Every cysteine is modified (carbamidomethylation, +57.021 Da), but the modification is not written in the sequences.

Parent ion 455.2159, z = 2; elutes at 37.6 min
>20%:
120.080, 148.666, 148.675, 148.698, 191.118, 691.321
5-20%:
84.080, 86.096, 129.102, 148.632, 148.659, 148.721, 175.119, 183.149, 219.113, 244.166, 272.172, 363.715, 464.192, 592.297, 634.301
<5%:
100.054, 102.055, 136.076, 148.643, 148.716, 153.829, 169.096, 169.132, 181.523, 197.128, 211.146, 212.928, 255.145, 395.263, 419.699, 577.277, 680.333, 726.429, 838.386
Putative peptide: AFGGLCER (confidence 99%)
Modifications: only the fixed ones | Chemical formula: C38H60N12O12S | Monoisotopic mass: 908.4174 Da | Share of listed intensity explained: 51% | Cleavages seen: 6 of 7 | Source protein: DNA-dependent protein kinase catalytic subunit (PRKDC, P78527) | Residues: 1520-1527 | Neutral mass: 908.417 Da | Peptide ends: one end was not made by the enzyme | Residues whose order the peaks leave open: C6-E7
Peak identities: [(86.096, "Imm-L/I"), (102.055, "Imm-E"), (120.080, "Imm-F"), (175.119, "y1"), (191.118, "a2"), (219.113, "b2"), (419.699, "y7^2"), (464.192, "y3"), (577.277, "y4"), (634.301, "y5"), (691.321, "y6"), (838.386, "y7")]

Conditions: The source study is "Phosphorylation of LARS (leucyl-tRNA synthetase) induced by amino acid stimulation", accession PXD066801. In terms of species, the sample is from Homo sapiens. The sample: strain: HEK293T; material: cells; genotype: overexpression of FLAG-tagged LARS; extract: anti-FLAG affinity purification, in-gel digest of LARS band. The enzyme used for digestion was trypsin. Mass spectrometer used: Orbitrap Eclipse.